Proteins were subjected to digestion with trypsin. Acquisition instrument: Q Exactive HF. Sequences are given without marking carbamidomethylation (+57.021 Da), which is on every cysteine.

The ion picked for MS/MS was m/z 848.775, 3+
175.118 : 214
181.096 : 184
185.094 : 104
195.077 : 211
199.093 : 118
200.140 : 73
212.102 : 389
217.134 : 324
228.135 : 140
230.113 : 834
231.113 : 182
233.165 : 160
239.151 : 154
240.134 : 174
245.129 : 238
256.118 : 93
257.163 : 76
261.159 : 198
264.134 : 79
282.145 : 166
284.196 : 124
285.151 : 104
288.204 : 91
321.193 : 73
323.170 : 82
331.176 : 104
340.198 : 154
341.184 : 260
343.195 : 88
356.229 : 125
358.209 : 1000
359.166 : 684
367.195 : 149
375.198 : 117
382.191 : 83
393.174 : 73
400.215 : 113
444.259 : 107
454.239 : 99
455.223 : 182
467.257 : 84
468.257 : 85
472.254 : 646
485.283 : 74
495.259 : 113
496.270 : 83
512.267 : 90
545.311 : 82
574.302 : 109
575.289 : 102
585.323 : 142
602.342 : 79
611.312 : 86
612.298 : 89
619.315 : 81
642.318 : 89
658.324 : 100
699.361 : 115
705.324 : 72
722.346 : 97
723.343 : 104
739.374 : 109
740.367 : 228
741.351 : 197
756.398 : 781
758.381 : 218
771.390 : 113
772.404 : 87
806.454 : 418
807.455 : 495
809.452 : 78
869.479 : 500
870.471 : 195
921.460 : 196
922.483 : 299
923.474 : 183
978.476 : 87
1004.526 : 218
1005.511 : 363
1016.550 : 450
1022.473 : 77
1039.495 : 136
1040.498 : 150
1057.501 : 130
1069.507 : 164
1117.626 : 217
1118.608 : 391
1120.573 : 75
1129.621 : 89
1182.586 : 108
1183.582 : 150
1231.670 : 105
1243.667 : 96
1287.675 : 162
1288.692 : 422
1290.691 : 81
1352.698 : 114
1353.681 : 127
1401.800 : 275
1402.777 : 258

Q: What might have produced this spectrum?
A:
  QKVEGSEPTTPFNLFIGNLNPNK 99%

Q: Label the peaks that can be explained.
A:
* 239.151 = b2-18
* 240.134 = b2-17
* 257.163 = b2
* 261.159 = y2
* 340.198 = y3-18
* 341.184 = y3-17
* 356.229 = b3
* 358.209 = y3
* 454.239 = y4-18
* 455.223 = y4-17
* 467.257 = b4-18
* 472.254 = y4
* 611.312 = b6-18
* 612.298 = b6-17
* 642.318 = b12-18^2+
* 658.324 = int(PTTPFN)
* 739.374 = y7-17
* 740.367 = b7-18
* 741.351 = b7-17
* 756.398 = y7
* 758.381 = b7
* 869.479 = y8
* 923.474 = b17^2+
* 1016.550 = y9
* 1039.495 = b10-18
* 1040.498 = b10-17
* 1057.501 = b10
* 1129.621 = y10
* 1243.667 = y11

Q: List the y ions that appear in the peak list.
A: y2, y3, y4, y7, y8, y9, y10 and y11.

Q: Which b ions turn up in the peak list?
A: b2, b3, b7, b10 and b17.

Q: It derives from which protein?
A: Nucleolin (Ncl, P09405), residues 298 to 320.